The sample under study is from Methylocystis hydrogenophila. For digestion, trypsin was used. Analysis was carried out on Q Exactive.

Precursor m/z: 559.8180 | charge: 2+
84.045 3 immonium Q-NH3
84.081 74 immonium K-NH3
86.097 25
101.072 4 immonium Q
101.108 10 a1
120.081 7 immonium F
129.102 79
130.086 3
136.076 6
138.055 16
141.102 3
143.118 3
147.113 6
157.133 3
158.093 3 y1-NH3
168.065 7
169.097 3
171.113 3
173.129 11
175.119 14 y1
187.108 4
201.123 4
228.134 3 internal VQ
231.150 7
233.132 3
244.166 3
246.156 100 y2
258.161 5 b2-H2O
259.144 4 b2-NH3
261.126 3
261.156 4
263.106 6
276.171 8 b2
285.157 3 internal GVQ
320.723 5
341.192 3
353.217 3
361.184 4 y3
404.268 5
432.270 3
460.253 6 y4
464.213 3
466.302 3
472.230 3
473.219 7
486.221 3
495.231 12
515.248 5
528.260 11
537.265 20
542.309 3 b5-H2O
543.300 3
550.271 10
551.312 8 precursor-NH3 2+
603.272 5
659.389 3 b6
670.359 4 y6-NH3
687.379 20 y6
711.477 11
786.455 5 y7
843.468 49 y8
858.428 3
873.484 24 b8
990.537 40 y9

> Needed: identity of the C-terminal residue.
The residue is arginine (R).

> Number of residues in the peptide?
Residues: 10.

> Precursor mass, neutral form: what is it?
M = (m/z − 1.00728) × 2 = 1117.621 Da.

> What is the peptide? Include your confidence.
KFGVQVVDAR [confident]

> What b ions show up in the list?
b2, b6 and b8.

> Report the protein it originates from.
Protein HflC (hflC, A0ABX6EMV3, Methylocystis rosea), residues 160 to 169.

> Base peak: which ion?
What appears at m/z 246.156 is y2, namely the last 2 residues (AR), charge 1+.